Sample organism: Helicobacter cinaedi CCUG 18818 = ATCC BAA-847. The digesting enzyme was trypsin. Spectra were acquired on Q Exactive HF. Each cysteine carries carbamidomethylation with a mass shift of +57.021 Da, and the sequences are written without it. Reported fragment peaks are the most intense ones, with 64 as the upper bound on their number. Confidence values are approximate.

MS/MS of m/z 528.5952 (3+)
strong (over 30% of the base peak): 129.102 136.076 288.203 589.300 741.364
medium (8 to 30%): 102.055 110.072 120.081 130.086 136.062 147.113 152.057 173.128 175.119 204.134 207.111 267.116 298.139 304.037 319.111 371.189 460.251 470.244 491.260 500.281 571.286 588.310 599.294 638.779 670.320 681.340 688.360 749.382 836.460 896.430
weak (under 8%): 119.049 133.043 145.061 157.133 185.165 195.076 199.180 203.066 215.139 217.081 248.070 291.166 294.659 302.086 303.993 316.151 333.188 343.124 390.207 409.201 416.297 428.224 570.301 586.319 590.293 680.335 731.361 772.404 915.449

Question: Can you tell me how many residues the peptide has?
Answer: The peptide has 13 residues.

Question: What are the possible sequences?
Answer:
  KIQESYM(ox)VEGDLR - secure, 99%

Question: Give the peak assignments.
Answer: 175.119 is y1 +R | 288.203 is y2 +L | 460.251 is y4 +GD | 688.360 is y6 +VE | 586.319 is b5 | 749.382 is b6 +Y | 571.286 is y5-H2O | 409.201 is y7-H2O(2+) | 102.055 is imm E | 136.076 is imm Y

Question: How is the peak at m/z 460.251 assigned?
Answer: m/z 460.251: y4, the last 4 residues (GDLR), charge 1+.